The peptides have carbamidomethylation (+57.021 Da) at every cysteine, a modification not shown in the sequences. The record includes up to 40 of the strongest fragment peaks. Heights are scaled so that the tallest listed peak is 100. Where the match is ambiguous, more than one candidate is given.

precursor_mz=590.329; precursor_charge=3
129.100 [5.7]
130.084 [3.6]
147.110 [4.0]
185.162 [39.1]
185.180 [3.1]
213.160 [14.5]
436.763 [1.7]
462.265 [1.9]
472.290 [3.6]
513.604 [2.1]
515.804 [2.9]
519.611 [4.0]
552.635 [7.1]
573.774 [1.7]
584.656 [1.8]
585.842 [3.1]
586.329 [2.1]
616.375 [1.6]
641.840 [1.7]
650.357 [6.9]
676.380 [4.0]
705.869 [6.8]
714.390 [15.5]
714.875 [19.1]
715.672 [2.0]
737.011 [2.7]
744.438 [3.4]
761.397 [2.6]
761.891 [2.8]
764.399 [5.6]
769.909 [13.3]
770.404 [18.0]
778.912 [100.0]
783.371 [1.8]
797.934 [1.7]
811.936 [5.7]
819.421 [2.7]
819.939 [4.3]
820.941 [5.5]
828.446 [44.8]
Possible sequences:
- IVEQERAAQQLRAEK	0.99
Elemental formula: C74H129N25O25; Calculated monoisotopic mass: 1767.9591 Da; Share of listed intensity explained: 65%; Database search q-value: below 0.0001; Organism: Mus musculus
Assignments: 213.160 b2, 519.611 y13+++, 552.635 y14+++, 584.656 p-NH3+++, 585.842 y10++, 616.375 y5, 650.357 y11++, 714.390 y12++, 744.438 y6, 769.909 y13-H2O++, 770.404 y13-NH3++, 778.912 y13++, 811.936 b14++, 819.939 y14-NH3++, 828.446 y14++

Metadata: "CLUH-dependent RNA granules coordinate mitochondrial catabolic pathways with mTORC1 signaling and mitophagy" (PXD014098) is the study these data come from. Derived from Mus musculus. Sample conditions: material: primary hepatocytes; genotype: liver-specific Cluh knockout. Digest: trypsin. Data were collected with HCD fragmentation on Q Exactive.